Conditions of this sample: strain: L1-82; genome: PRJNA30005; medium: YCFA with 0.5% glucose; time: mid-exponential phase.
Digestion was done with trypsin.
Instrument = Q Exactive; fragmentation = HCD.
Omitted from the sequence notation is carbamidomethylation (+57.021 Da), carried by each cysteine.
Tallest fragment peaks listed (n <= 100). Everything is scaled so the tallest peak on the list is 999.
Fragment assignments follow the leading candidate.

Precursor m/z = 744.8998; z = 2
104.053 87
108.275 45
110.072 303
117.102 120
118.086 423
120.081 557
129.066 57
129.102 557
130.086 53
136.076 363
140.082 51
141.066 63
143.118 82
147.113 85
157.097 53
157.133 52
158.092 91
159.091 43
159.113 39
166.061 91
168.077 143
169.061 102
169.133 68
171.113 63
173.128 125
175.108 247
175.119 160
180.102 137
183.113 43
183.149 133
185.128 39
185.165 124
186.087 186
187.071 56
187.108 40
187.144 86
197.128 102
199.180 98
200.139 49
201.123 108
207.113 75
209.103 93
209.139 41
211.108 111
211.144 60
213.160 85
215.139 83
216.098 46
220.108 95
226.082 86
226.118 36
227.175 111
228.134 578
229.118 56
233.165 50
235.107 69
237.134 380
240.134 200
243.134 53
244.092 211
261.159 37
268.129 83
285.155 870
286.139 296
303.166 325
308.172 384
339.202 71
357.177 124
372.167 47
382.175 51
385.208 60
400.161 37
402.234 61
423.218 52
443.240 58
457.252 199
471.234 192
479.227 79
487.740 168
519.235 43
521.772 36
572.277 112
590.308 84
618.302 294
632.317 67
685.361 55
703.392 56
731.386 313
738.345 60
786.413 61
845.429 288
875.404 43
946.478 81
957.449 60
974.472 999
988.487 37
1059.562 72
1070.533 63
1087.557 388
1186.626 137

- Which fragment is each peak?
  imm(H) 110.072
y1 118.086
imm(F) 120.081
imm(Y) 136.076
y2-H2O 157.097
int QG-CO 158.092
y2 175.108
int IV-CO 185.165
int QG 186.087
int LN-CO 200.139
int AY-CO 207.113
int HA 209.103
a2 209.139
int IV 213.160
int EI-CO 215.139
int NE-CO 216.098
int NE-H2O 226.082
int LN 228.134
int FL-CO 233.165
int AY 235.107
b2 237.134
int EI 243.134
int NE 244.092
int FL 261.159
y3-H2O 285.155
y3-NH3 286.139
y3 303.166
b3 308.172
int LNE 357.177
int HAY 372.167
int AYF 382.175
y4-NH3 385.208
y4 402.234
b7++ 423.218
a4 443.240
b4 471.234
b8-NH3++ 479.227
b8++ 487.740
int HAYF 519.235
a5 590.308
b5 618.302
a6 703.392
b6 731.386
b7 845.429
a8 946.478
b8-NH3 957.449
b8 974.472
a9 1059.562
b9-NH3 1070.533
b9 1087.557
b10 1186.626

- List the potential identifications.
  VHAYFLNEIVQGV [99%]

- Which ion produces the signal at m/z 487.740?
  The peak at m/z 487.740 is assigned to b8++, which represents the first 8 residues (VHAYFLNE), charge 2+.

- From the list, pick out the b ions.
  b2, b3, b4, b5, b6, b7, b8, b9 and b10.

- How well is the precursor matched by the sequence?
  We calculate m/z 744.8959, so the error is +5.2 ppm.

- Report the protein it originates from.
  Pyridoxal 5'-phosphate synthase subunit PdxT (pdxT, C7GBJ8), residues 221 to 233.